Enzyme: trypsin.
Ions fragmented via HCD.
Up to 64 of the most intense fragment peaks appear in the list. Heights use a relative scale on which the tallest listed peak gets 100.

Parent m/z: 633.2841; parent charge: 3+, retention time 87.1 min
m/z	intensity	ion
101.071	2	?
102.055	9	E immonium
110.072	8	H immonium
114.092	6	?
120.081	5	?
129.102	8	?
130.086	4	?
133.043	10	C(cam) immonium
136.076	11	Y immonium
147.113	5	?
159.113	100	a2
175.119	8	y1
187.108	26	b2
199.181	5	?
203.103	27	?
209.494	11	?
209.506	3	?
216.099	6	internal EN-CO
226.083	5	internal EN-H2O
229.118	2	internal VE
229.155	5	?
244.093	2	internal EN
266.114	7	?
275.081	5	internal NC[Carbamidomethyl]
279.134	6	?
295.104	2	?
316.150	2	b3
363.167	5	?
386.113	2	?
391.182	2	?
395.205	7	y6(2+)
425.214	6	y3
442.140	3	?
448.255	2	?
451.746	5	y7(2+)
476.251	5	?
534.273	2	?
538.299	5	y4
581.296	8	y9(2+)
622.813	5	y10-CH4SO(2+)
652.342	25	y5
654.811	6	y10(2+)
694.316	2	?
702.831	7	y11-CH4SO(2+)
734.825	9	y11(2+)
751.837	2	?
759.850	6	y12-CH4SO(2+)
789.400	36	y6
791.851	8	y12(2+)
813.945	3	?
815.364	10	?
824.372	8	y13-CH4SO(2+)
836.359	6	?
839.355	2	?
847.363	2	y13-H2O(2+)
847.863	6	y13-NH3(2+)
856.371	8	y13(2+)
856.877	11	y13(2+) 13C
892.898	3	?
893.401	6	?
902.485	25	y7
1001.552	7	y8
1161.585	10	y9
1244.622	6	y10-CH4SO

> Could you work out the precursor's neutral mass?
1896.830 Da, which is the difference m/z − 1.00728 multiplied by 3.

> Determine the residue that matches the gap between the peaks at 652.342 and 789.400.
Difference 137.058, in line with histidine (H) (residue mass 137.059).

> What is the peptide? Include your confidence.
1) SVENC[Carbamidomethyl]M[Oxidation]C[Carbamidomethyl]VLHNLSYR 99%